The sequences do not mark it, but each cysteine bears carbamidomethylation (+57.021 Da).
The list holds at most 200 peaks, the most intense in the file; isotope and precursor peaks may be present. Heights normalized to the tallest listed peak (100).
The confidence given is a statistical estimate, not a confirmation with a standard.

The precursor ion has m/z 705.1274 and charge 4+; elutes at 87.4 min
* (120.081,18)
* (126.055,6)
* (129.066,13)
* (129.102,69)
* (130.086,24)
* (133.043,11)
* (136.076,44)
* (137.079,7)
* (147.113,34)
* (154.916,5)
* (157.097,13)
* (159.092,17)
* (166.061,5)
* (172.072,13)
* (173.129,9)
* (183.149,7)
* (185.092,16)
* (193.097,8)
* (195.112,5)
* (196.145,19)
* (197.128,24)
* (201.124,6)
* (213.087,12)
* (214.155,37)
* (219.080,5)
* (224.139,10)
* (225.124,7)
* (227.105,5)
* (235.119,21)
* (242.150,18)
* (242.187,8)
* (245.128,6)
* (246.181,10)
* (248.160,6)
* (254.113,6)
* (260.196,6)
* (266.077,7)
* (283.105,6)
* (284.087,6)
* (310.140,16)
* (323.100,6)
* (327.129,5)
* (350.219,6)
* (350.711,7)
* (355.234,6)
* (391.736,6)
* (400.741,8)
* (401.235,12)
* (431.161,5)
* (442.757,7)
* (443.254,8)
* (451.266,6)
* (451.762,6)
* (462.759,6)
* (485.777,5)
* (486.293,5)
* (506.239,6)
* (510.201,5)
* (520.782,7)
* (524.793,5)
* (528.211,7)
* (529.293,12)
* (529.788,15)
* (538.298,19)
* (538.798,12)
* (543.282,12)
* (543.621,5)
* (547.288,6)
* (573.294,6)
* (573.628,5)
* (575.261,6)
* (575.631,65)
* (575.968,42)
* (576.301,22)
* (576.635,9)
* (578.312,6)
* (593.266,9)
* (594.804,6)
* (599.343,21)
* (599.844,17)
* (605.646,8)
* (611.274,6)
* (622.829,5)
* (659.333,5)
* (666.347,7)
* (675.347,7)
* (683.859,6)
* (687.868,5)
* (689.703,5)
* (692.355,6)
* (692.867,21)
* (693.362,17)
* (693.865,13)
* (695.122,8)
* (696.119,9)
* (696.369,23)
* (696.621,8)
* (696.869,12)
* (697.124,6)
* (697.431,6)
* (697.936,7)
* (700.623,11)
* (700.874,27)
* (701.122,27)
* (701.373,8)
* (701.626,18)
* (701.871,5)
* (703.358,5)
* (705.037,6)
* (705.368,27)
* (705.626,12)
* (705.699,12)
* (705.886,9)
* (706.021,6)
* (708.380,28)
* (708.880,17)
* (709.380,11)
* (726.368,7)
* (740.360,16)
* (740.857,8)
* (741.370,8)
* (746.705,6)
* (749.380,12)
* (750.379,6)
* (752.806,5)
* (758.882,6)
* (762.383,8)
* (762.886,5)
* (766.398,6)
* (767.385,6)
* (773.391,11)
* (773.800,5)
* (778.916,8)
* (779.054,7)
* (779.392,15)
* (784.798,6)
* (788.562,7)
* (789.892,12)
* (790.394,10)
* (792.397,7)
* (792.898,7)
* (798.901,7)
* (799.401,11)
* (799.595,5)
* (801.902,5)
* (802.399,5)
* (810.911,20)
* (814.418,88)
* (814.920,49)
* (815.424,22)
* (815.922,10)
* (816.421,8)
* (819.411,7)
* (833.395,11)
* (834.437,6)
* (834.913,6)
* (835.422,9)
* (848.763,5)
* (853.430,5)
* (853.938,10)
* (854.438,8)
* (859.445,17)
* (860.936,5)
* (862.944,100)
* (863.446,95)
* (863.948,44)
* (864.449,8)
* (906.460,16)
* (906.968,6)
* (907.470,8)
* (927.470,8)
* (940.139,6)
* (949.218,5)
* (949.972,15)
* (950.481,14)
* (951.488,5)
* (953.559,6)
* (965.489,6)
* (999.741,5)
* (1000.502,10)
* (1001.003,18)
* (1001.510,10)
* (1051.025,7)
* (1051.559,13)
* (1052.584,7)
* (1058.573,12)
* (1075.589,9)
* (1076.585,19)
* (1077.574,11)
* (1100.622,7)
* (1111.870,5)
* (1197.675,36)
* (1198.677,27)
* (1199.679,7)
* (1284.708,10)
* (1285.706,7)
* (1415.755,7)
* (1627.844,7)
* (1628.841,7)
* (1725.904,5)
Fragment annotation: y1 +K = 147.113, y2 +V = 246.181, y7 = 953.559, y8 +F = 1100.622, y9 +P = 1197.675, y9 2+ = 599.343, y10 +S = 1284.708, y11 +M = 1415.755, y11 2+ = 708.380, y13 +PD = 1627.844, y13 2+ = 814.418, y13 3+ = 543.282, y14 2+ +P = 862.944, y14 3+ = 575.631, y15 2+ +S = 906.460, y16 2+ +S = 949.972, y17 2+ +T = 1000.502, y18 2+ +T = 1051.025, y19 3+ +H = 746.705, y20 3+ +P = 779.054, b2 +QL = 242.150, b3 +L = 355.234, b14 2+ = 767.385, b15 2+ +S = 810.911, b16 3+ +P = 573.294, y1-H2O = 129.102, y1-NH3 = 130.086, y14-H2O 2+ = 853.938, b2-H2O = 224.139, b2-NH3 = 225.124, b6-H2O 2+ = 350.219, b6-NH3 2+ = 350.711, b7-H2O 2+ = 400.741, b7-NH3 2+ = 401.235, b8-H2O 2+ = 451.266, b8-NH3 2+ = 451.762, b10-H2O = 1075.589, b10-H2O 2+ = 538.298, b13-H2O 2+ = 692.867, b14-NH3 2+ = 758.882, b15-H2O 2+ = 801.902, a2 = 214.155, precursor-H2O 4+ = 700.623, precursor-NH3 4+ = 700.874, internal SP-CO = 157.097, internal SP = 185.092, internal PP = 195.112, internal PD = 213.087, internal MS = 219.080, internal PH = 235.119, internal LK = 242.187, internal PF = 245.128, internal PPD = 310.140, internal PDMS = 431.161, internal PPDMS = 528.211, internal PHTTSS = 611.274, immonium F = 120.081, immonium Y = 136.076, immonium Y M+1 = 137.079, b10-H2O 2+ M+1 = 538.798, y13 3+ M+1 = 543.621, b16 3+ M+1 = 573.628, y14 3+ M+1 = 575.968, y14 3+ M+2 = 576.301, y14 3+ M+3 = 576.635, y9 2+ M+1 = 599.844, precursor-NH3 4+ M+1 = 701.122, precursor-NH3 4+ M+2 = 701.373, precursor-NH3 4+ M+3 = 701.626, y11 2+ M+1 = 708.880, y11 2+ M+2 = 709.380, y20 3+ M+1 = 779.392, b15-H2O 2+ M+1 = 802.399, y13 2+ M+1 = 814.920, y13 2+ M+2 = 815.424, y13 2+ M+3 = 815.922, y14-H2O 2+ M+1 = 854.438, y14 2+ M+1 = 863.446, y14 2+ M+2 = 863.948, y14 2+ M+3 = 864.449, y15 2+ M+1 = 906.968, y15 2+ M+2 = 907.470, y16 2+ M+1 = 950.481, y17 2+ M+1 = 1001.003, y17 2+ M+2 = 1001.510, y9 M+1 = 1198.677, y9 M+2 = 1199.679, y10 M+1 = 1285.706, y13 M+1 = 1628.841
Hits:
1) QLLKPHTTSSPPDMSPFFLRQYVK 99%
PTMs: none | Molecular formula: C130H201N33O35S | Monoisotopic mass: 2816.4684 Da | Precursor error: +4.3 ppm | Bonds covered: 17 of 23 | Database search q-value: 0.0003 | Order not shown by the fragments: Q1-L2, P12-D13, F18-Y22

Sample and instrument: Enzyme: trypsin. Peptides were fragmented with HCD and the spectra were recorded on Orbitrap Exploris 480.